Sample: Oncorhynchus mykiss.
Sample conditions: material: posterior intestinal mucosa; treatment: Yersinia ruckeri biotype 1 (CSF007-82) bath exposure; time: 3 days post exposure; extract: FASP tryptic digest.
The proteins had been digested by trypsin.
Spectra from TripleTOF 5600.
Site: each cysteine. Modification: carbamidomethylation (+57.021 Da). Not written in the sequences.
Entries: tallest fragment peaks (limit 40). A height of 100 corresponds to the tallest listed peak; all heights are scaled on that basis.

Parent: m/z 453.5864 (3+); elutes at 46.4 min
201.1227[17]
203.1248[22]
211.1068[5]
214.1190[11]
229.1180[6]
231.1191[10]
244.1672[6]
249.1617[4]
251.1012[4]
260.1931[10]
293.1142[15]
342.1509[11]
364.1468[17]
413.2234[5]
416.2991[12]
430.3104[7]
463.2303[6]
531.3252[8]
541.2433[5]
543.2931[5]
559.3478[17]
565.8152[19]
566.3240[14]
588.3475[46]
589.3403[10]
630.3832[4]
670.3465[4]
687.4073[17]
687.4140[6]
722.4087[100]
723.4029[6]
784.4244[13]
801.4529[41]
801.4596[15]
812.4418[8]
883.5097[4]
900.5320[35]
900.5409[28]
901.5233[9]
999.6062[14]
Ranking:
1) EVMVVNVGDKLR (confident, 99%)
Elemental formula: C58H103N17O18S
Precursor mass error: -1.0 ppm
Bonds covered: 8 of 11
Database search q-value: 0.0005
Neutral mass: 1357.737 Da
Residues the ladder does not order: E1-V2, K10-R12
Annotated peaks:
201.1227: a2
211.1068: b2-H2O
229.1180: b2
342.1509: b3-H2O
416.2991: y3
531.3252: y4
565.8152: y10 2+
588.3475: y5
687.4140: y6
784.4244: y7-NH3
801.4596: y7
883.5097: y8-NH3
900.5320: y8
999.6062: y9